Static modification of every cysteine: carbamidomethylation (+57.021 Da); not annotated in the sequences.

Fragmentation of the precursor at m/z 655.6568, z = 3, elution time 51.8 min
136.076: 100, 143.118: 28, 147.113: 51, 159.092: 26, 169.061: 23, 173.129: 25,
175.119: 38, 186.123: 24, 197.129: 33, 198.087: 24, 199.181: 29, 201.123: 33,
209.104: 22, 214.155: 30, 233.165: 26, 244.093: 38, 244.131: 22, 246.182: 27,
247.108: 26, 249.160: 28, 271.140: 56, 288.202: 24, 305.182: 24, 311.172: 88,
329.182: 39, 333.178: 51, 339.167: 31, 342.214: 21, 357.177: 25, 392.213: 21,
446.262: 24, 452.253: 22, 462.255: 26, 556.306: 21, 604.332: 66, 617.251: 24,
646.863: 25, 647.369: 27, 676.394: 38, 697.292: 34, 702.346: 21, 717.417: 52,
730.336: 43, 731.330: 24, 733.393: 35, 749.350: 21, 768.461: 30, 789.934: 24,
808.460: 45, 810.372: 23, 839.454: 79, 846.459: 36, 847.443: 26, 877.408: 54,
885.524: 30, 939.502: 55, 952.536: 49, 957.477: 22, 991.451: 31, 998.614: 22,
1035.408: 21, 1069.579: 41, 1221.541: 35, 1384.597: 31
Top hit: TEDRDLFNQEISAIGEK - 0.99
Elemental formula: C83H133N23O32
Bond coverage: 10 of 16
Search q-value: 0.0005
Observed mass: 1963.949 Da
Peaks accounted for: 147.113: y1; 329.182: int SAIG; 333.178: y3; 446.262: y4; 604.332: y6; 617.251: b5; 702.346: a6; 717.417: y7; 730.336: b6; 846.459: y8; 877.408: b7; 991.451: b8
Probably co-isolated: AHSTADNILAVGSHGSTYITDISTGK/4 at m/z 654.83, with 209.104: b2; 305.182: y3; 392.213: y4; 697.292: b7; 810.372: b8

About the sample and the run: Digest: trypsin. Tandem mass spectra were obtained by HCD.